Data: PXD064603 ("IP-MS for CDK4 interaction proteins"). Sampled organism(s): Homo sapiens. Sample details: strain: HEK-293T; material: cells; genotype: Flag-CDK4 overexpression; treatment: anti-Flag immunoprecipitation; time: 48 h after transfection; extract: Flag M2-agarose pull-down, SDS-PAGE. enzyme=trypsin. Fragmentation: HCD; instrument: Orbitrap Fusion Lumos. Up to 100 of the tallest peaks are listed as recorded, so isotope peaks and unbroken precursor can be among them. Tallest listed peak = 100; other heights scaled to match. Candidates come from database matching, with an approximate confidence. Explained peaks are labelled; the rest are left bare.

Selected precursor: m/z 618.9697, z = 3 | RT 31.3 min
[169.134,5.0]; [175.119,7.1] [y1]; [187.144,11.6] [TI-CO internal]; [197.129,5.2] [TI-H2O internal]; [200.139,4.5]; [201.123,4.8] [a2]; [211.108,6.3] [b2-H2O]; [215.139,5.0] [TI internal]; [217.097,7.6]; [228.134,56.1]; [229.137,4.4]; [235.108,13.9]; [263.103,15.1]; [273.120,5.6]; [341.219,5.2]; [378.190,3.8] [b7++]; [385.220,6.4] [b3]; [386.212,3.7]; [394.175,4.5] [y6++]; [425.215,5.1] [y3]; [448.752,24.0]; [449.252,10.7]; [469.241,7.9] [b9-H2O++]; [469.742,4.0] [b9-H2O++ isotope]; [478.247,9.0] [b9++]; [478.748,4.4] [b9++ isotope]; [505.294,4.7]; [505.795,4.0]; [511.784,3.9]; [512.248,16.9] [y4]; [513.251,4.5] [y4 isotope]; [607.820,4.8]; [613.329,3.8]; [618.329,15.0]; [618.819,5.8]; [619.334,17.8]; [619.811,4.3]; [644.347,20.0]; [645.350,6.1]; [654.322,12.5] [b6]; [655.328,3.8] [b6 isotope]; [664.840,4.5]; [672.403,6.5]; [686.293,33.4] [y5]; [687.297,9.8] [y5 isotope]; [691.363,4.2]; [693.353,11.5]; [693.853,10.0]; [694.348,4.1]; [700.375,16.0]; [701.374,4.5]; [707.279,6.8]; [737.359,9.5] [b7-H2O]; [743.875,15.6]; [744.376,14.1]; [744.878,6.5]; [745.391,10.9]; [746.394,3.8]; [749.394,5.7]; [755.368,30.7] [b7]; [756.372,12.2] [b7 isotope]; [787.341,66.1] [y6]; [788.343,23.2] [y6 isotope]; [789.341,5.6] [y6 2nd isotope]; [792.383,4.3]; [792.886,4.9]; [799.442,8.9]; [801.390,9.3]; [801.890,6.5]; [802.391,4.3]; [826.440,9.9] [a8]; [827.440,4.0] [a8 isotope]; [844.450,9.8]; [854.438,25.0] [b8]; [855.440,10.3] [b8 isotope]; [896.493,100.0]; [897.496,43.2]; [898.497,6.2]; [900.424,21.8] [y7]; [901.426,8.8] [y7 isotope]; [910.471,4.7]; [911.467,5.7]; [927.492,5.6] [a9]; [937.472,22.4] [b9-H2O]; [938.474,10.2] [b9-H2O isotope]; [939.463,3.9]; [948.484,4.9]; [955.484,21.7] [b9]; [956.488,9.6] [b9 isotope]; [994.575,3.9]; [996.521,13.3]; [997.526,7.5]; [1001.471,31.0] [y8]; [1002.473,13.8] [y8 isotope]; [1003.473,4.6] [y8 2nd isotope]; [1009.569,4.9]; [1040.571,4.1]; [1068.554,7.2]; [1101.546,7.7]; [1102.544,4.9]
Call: DLRPGDTVTITC[Propionamide]SSYR (prob. 0.90)
Formula: C77H127N23O28S
Mass error: -3.7 ppm
Intensity explained: 44%
Bond coverage: 10 of 15
Order taken from the database: D1-R3, P4-D6, S14-Y15